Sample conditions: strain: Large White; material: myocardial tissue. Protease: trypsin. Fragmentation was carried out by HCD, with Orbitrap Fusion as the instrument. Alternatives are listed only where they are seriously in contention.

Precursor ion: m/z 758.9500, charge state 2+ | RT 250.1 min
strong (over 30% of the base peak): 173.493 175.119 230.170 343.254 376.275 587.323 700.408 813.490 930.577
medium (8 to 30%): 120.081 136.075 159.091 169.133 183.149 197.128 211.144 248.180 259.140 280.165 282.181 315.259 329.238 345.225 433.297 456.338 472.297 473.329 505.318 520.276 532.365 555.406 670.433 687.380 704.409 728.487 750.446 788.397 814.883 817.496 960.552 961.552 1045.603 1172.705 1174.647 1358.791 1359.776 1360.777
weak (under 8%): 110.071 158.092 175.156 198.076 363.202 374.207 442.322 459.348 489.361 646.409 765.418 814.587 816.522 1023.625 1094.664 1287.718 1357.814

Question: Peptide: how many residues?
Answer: A total of 11 residues.

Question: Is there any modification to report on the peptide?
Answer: Yes, list a TMT 6/10/11-plex tag on the N-terminus.

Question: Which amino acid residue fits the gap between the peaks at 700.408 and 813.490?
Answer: The residue mass of leucine or isoleucine (L/I) is 113.084, which matches the gap of 113.082.

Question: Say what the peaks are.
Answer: 175.12 is y1 +R, 704.41 is y6, 817.50 is y7 +L, 930.58 is y8 +I, 1045.60 is y9 +D, 1174.65 is y10 +E, 343.25 is b1 +(tmt)-L, 472.30 is b2 +E, 587.32 is b3 +D, 700.41 is b4 +I, 813.49 is b5 +L, 1023.63 is b7 +PL, 1094.66 is b8 +A, 158.09 is y1-NH3, 259.14 is y2-NH3, 687.38 is y6-NH3, 315.26 is a1, 183.15 is internal LP-CO, 211.14 is internal LP, 282.18 is internal PLA, 120.08 is immonium F, 230.17 is intact tag

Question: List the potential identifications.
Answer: (tmt)-LEDILPLAFTR - almost certain

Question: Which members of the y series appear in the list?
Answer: y1, y6, y7, y8, y9 and y10.